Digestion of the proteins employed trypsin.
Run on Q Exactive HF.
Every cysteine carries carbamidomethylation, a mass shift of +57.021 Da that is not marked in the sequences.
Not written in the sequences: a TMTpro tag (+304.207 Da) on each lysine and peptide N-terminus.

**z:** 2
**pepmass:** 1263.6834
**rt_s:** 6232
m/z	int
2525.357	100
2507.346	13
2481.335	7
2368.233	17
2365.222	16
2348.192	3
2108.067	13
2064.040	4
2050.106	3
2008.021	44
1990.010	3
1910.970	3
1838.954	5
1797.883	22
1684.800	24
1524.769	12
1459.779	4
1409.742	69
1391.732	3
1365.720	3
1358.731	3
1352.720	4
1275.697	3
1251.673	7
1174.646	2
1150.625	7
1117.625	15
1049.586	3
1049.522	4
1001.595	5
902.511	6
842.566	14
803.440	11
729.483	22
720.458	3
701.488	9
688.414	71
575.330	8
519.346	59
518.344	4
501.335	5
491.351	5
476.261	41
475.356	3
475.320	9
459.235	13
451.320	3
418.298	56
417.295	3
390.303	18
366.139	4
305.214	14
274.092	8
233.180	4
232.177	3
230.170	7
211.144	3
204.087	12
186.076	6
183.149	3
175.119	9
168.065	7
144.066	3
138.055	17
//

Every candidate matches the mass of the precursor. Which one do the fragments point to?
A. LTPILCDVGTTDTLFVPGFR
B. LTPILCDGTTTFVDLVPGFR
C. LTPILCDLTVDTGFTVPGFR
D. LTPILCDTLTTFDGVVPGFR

B. Count the b and y ions that match: 14 for A, 24 for B, 14 for C and 14 for D.

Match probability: 99%
Ions assigned: 175.119 is y1 | 183.149 is int(PI-28) | 211.144 is int(PI) | 305.214 is intact tag | 390.303 is a1 | 418.298 is b1 | 459.235 is y4-17 | 476.261 is y4 | 491.351 is a2 | 501.335 is b2-18 | 519.346 is b2 | 575.330 is y5 | 688.414 is y6 | 701.488 is a4 | 729.483 is b4 | 803.440 is y7 | 842.566 is b5 | 902.511 is y8 | 1049.586 is y9 | 1117.625 is b7 | 1150.625 is y10 | 1174.646 is b8 | 1251.673 is y11 | 1275.697 is b9 | 1352.720 is y12 | 1358.731 is b10-18 | 1391.732 is y13-18 | 1409.742 is y13 | 1459.779 is b11-18 | 1524.769 is y14 | 1684.800 is y15 | 1797.883 is y16 | 1838.954 is b14 | 1910.970 is y17 | 1990.010 is y18-18 | 2008.021 is y18